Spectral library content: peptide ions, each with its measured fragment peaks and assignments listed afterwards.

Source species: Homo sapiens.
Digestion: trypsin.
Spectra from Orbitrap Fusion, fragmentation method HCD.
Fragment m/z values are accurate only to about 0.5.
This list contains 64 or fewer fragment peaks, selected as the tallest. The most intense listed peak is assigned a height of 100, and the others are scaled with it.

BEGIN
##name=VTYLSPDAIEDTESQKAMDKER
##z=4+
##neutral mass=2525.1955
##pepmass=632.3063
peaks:
[128.13, 19]; [129.22, 22]; [136.08, 64] <immonium Y>; [157.09, 22] <y(1)-H2O>;
[173.14, 57] <a(2)>; [175.08, 20] <y(1)>; [201.11, 48] <b(2)>; [237.18, 22];
[249.13, 40]; [277.16, 28]; [288.12, 19]; [298.18, 24];
[300.15, 16]; [314.19, 22]; [316.13, 36]; [346.19, 24] <b(3)-H2O>;
[369.28, 14]; [397.22, 40]; [413.21, 17]; [415.23, 16] <y(3)-NH3>;
[432.25, 16] <y(3)>; [468.21, 13]; [484.25, 14]; [485.29, 21];
[505.29, 16]; [525.28, 18]; [541.31, 16]; [546.47, 14];
[547.39, 13]; [592.24, 55]; [624.22, 18]; [655.23, 75] <y(17)+++>;
[656.13, 17]; [684.28, 36] <y(18)+++>; [719.47, 38] <y(12)++>; [723.36, 24];
[776.26, 23] <b(7) or y(20)+++>; [780.35, 80]; [784.00, 90] <y(13)++>; [785.01, 36];
[840.52, 31] <y(14)++>; [841.54, 18]; [847.35, 14] <b(8)>; [851.38, 100];
[876.06, 37] <y(15)++>; [877.17, 20]; [933.63, 30] <y(16)++>; [934.61, 13];
[950.43, 44]; [966.46, 17]; [982.13, 72] <y(17)++>; [983.05, 31];
[1025.66, 45] <y(18)++>; [1026.59, 30]; [1027.47, 6]; [1082.22, 12] <y(19)++>;
[1083.12, 11]; [1092.56, 6] <y(9)>; [1103.51, 2]; [1135.61, 3];
[1136.55, 2]; [1152.55, 16]; [1221.56, 2] <y(10)>; [1322.55, 2] <y(11)>
END
Certainty: confident

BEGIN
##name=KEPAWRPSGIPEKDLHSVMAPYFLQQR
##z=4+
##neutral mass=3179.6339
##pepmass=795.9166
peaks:
[129.12, 65]; [130.19, 8]; [136.10, 6] <immonium Y>; [147.09, 4];
[159.09, 5] <immonium W>; [175.21, 8] <y(1)>; [213.20, 7]; [222.19, 5];
[230.18, 6] <a(2)>; [240.17, 38] <b(2)-H2O>; [241.19, 15]; [258.15, 18] <b(2)>;
[355.17, 4] <b(3)>; [356.26, 5]; [431.34, 5] <y(3)>; [476.44, 11] <y(7)++>;
[477.33, 5]; [478.46, 4]; [504.42, 5]; [547.50, 11];
[583.25, 6]; [591.19, 5]; [597.03, 14]; [597.89, 5];
[646.48, 9]; [674.43, 14] <y(5)-NH3>; [675.41, 8]; [676.70, 11] <b(18)+++>;
[691.44, 9] <y(5)>; [692.45, 6]; [738.56, 15]; [787.95, 12];
[790.63, 11]; [792.69, 22]; [836.57, 10]; [837.48, 17] <a(7) or y(6)-NH3>;
[838.47, 10]; [865.50, 10] <b(7)>; [885.74, 9]; [886.63, 10];
[951.56, 55] <y(7)>; [952.52, 29]; [969.50, 17]; [975.48, 100] <y(25)+++>;
[976.31, 54]; [987.27, 23]; [1018.51, 26] <y(26)+++>; [1019.38, 12];
[1022.51, 18] <y(8)>; [1023.49, 13] <y(8) isotope>; [1051.65, 8]; [1094.57, 14] <a(10)>;
[1115.74, 7] <b(20)++>; [1127.74, 7]; [1136.68, 8]; [1153.56, 17] <y(9)>;
[1154.51, 12] <y(9) isotope>; [1193.59, 7]; [1252.65, 8] <y(10)>; [1253.64, 6] <y(10) isotope>;
[1334.75, 4]; [1339.68, 13] <y(11)>; [1340.63, 8] <y(11) isotope>; [1341.75, 6]
END
Certainty: confident

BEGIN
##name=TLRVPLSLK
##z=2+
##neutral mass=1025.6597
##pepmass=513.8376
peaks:
[129.15, 100] <y(1)-H2O>; [130.13, 73]; [147.23, 89] <y(1)>; [157.10, 29];
[175.21, 43]; [187.14, 32] <a(2)>; [215.18, 19] <b(2)>; [241.16, 19];
[243.20, 33] <y(2)-NH3>; [244.20, 24]; [258.25, 31]; [260.23, 28] <y(2)>;
[347.31, 15] <y(3)>; [371.18, 18] <b(3)>; [375.32, 19]; [378.14, 14];
[384.44, 18] <b(7)++>; [388.25, 28]; [457.43, 18]; [470.32, 13] <b(4)>;
[474.27, 14]; [485.33, 34]; [486.30, 17]; [492.09, 19];
[504.57, 17]; [505.38, 19]; [526.27, 14]; [541.37, 22];
[617.37, 13]; [639.36, 16]; [654.45, 24]; [667.52, 16];
[676.54, 60]; [680.45, 23] <b(6)>; [703.42, 25]; [704.42, 14];
[749.44, 24] <b(7)-H2O>; [767.44, 60] <b(7)>; [768.42, 32] <b(7) isotope>; [773.38, 16];
[823.43, 25]; [824.53, 16]; [852.51, 35]; [853.50, 21];
[880.56, 44] <b(8)>; [881.52, 31] <b(8) isotope>; [913.56, 8]; [914.45, 7];
[924.54, 4]; [934.53, 3]; [977.35, 4]; [978.47, 4];
[1001.58, 1]; [1002.53, 3]; [1021.53, 2]; [1023.50, 2];
[1027.55, 1]; [1028.62, 2]
END
Certainty: confident

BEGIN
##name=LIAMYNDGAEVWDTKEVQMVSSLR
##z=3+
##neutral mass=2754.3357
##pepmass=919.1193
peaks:
[127.12, 14]; [129.11, 21]; [136.13, 28] <immonium Y>; [175.12, 28] <y(1)>;
[185.17, 13]; [199.26, 100] <a(2)>; [200.20, 14]; [227.16, 73] <b(2)>;
[228.19, 12]; [242.12, 13]; [298.18, 59] <b(3)>; [299.31, 14];
[341.25, 9]; [353.29, 9]; [357.24, 8] <y(3)-H2O>; [358.17, 8];
[366.17, 7]; [375.17, 8] <y(3)>; [429.23, 13] <b(4)>; [462.32, 13] <y(4)>;
[470.22, 8]; [472.20, 8]; [485.25, 8]; [558.20, 9];
[561.21, 9] <y(5)>; [576.35, 12]; [586.39, 16]; [623.83, 8];
[639.54, 12] <y(11)++>; [692.36, 18] <y(6)>; [693.51, 8] <y(6) isotope>; [788.10, 9];
[790.08, 17] <y(13)++>; [820.46, 26] <y(7)>; [821.39, 13]; [822.44, 8];
[839.49, 9] <y(14)++>; [870.47, 9]; [897.94, 9]; [904.46, 12];
[940.12, 9]; [949.67, 9]; [968.18, 49] <y(17)++>; [1025.65, 21] <y(18)++>;
[1032.48, 16] <b(18)++>; [1039.54, 15]; [1048.51, 30] <y(9)>; [1082.77, 64] <y(19)++>;
[1083.61, 23]; [1113.48, 9]; [1155.60, 14]; [1164.30, 63] <y(20)++>;
[1165.08, 38]; [1176.72, 9] <y(10)>; [1229.78, 39] <y(21)++>; [1230.56, 22];
[1256.76, 12]; [1265.31, 93] <y(22)++>; [1266.19, 41]; [1277.72, 22] <y(11)>;
[1392.70, 16] <y(12)>; [1393.66, 8] <y(12) isotope>; [1578.83, 18] <y(13)>; [1579.76, 16]
END
Certainty: confident